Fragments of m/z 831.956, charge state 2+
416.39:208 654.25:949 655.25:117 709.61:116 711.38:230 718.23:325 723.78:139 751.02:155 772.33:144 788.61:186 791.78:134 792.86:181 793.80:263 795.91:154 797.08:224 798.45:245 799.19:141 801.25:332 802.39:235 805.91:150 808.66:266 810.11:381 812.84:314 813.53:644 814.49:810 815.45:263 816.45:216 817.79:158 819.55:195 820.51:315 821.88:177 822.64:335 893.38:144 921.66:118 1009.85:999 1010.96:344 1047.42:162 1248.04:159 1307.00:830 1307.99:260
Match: EVQPAEPVVAQVPTAK [90%]
Modifications: none
Matched intensity: 40%
Backbone bonds with an ion: 5 of 15
Neutral mass: 1661.897 Da
Peak assignments: [(1009.85, "y10+"), (654.25, "b6+ or y13++"), (1307.00, "y13+"), (813.53, "y8+"), (1010.96, "y10+ isotope"), (718.23, "y14++"), (1307.99, "y13+ isotope"), (416.39, "y4+"), (921.66, "a9+")]

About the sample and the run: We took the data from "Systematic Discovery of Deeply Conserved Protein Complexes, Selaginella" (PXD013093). Organism(s): Selaginella moellendorffii. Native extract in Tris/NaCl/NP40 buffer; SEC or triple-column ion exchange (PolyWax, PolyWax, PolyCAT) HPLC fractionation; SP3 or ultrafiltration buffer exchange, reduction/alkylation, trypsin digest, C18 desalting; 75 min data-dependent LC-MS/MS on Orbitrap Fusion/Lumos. The protease here was trypsin. Note that the instrument was Orbitrap Fusion Lumos. Fragment m/z values are accurate only to about 0.5.